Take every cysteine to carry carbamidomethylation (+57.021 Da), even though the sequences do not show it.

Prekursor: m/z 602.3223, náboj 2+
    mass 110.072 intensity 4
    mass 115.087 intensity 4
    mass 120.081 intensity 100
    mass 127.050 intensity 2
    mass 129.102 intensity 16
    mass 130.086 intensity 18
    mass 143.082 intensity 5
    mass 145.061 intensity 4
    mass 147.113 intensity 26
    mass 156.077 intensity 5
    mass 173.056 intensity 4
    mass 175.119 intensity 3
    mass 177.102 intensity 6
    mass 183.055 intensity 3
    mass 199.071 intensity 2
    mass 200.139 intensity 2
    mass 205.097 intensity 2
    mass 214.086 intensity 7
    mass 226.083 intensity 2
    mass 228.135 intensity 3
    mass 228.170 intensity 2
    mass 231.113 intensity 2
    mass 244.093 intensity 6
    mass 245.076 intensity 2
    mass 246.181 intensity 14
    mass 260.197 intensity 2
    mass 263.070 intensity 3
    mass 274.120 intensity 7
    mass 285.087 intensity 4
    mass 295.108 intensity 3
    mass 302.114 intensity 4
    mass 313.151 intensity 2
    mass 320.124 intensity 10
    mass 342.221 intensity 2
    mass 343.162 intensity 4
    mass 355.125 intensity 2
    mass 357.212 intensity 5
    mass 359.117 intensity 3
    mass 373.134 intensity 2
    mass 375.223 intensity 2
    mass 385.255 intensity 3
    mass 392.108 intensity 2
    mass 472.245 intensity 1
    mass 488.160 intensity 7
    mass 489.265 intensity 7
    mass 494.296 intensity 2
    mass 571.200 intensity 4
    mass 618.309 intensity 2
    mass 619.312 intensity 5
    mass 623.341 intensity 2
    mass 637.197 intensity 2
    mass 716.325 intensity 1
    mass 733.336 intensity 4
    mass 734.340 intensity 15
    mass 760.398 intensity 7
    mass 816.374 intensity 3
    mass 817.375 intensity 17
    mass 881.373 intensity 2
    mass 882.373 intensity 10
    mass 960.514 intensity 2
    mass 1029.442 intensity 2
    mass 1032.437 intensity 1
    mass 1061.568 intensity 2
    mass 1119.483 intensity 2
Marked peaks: 147.113 (y1 +K), 246.181 (y2 +V), 494.296 (y4 +FT), 623.341 (y5 +E), 760.398 (y6 +H), 960.514 (y8 +SI), 1061.568 (y9 +T), 143.082 (b2 +AA), 129.102 (y1-H2O), 130.086 (y1-NH3), 228.170 (y2-H2O), 472.245 (y8-NH3++), 313.151 (b4-H2O), 115.087 (a2), 110.072 (H immonium), 120.081 (F immonium)
Leading candidate: AATSIHEFTVK
Confidence in the match: 0.99
Mods: none
Monoisotopic mass: 1202.6295 Da
Error: +0.4 ppm
Explained intensity: 52%
Bond coverage: 7 of 10
Neutral mass: 1202.630 Da
Order not shown by the fragments: S4-I5, F8-T9

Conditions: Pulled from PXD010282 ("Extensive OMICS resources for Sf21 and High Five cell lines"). Species in the dataset: Spodoptera frugiperda and Trichoplusia ni. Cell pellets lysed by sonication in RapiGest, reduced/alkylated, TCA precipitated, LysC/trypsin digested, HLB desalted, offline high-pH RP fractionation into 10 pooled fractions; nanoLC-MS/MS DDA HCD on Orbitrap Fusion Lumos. Recorded for this sample: strain: Sf21; material: cells; extract: tryptic peptides, high pH reversed-phase prefractionated; method: MaxQuant Andromeda peak list, HCD FTMS. For digestion, trypsin was used. Peaks come from MaxQuant's processed lists, in which most multiply charged fragments are given as 1+.